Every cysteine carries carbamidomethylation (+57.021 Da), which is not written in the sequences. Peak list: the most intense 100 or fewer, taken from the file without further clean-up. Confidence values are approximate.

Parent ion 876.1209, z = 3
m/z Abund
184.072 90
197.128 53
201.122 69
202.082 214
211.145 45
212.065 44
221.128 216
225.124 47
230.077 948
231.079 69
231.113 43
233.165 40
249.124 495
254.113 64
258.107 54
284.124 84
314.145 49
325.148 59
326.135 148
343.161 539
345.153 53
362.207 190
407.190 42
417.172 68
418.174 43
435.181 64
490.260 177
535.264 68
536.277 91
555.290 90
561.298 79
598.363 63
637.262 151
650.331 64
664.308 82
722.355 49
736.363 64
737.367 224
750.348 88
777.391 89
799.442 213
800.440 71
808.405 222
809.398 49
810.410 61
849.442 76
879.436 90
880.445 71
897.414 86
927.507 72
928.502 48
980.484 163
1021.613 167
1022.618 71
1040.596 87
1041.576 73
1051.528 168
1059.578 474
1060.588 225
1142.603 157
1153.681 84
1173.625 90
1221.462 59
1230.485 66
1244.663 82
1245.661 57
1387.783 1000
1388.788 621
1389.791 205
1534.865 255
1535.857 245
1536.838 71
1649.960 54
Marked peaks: 799.44 y6+ | 927.51 y7+ | 1040.60 y8+ | 1153.68 y9+ | 1387.78 y11+ | 1534.87 y12+ | 1142.60 y19++ | 230.08 b2+ | 343.16 b3+ | 212.07 b2-H2O+ | 325.15 b3-H2O+ | 326.14 b3-NH3+ | 202.08 a2+ | 197.13 PV internal | 211.15 IP internal | 637.26 PSSYMA internal | 231.08 b2+ iso1 | 800.44 y6+ iso1 | 928.50 y7+ iso1 | 1388.79 y11+ iso1 | 1389.79 y11+ iso2 | 1535.86 y12+ iso1
Best candidate: NDIPSSYMALFPHLLQPVLWER, fairly high, 90%
Theoretical neutral mass: 2625.3414 Da; Matched intensity: 50%; Organism: Mus musculus

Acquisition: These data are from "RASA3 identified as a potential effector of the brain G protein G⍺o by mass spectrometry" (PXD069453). Sampled organism(s): Mus musculus. Conditions of this sample: material: whole brain lysate immunoprecipitate; treatment: anti-Gαo IP, GDP; dose: 100 µM nucleotide; extract: gel plug in-gel tryptic digest. Enzyme used for proteolysis: trypsin. Data were collected on Q Exactive Plus.